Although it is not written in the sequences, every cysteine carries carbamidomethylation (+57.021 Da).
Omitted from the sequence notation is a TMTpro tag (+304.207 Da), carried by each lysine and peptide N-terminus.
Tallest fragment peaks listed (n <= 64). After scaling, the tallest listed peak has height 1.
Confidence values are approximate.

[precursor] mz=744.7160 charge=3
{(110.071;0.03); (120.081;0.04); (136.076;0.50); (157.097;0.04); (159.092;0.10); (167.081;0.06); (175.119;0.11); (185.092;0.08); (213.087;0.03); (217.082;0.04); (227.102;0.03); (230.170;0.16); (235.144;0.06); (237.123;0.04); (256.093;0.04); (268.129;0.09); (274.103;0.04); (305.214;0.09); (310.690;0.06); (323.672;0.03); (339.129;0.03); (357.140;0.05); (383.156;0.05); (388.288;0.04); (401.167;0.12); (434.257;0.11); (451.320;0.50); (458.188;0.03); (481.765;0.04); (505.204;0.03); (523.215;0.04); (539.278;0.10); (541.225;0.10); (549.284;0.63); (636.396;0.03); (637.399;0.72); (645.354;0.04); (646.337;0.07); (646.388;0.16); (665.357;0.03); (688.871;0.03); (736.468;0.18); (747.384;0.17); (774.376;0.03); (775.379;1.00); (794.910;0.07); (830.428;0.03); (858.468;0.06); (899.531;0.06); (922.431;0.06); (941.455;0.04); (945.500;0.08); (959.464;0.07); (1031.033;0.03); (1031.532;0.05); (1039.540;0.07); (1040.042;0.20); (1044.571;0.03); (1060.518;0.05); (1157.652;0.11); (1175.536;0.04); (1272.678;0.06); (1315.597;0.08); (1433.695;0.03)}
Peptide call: EDPEPSTDGTYVWK
Est. probability: 0.99
Runners-up: none
Elemental formula: C88[13C]14H152N18[15N]4O33
Calculated mass: 2231.1243 Da
Error: +0.8 ppm
Protein's organism: Homo sapiens
Precursor neutral mass: 2231.126 Da
Residues the ladder does not order: P5-S6, G9-T10
Peak assignments: b4 = 775.379, y2 = 637.399, b2 = 549.284, y1 = 451.320, imm(Y) = 136.076, y3 = 736.468, a4 = 747.384, internal PSTD = 401.167, b1 = 434.257, imm(W) = 159.092, tag ion = 305.214, b10-H2O = 1315.597, internal PS = 185.092, b6 = 959.464, b3 = 646.337, internal PS-H2O = 167.081, y2-NH3²⁺ = 310.690, y4 = 899.531, b7 = 1060.518, internal TDG-H2O = 256.093, internal PS-CO = 157.097, internal TD = 217.082, internal TDG = 274.103, b8 = 1175.536, b6-H2O = 941.455, internal PSTDG = 458.188, internal DP = 213.087, internal PE = 227.102
Apparently also in the isolation window: GSLREDDLVSPDALSTVR (3+), giving y1 = 175.119, y6 = 646.388, y8 = 858.468, y9 = 945.500, y10 = 1044.571, y11 = 1157.652, y12 = 1272.678

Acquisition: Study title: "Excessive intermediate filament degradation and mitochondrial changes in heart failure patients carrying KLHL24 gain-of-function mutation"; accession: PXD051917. Species of origin: Homo sapiens. Peptides were produced with trypsin as the protease. Mass spectrometer: Orbitrap Exploris 480. Fragmentation method: HCD.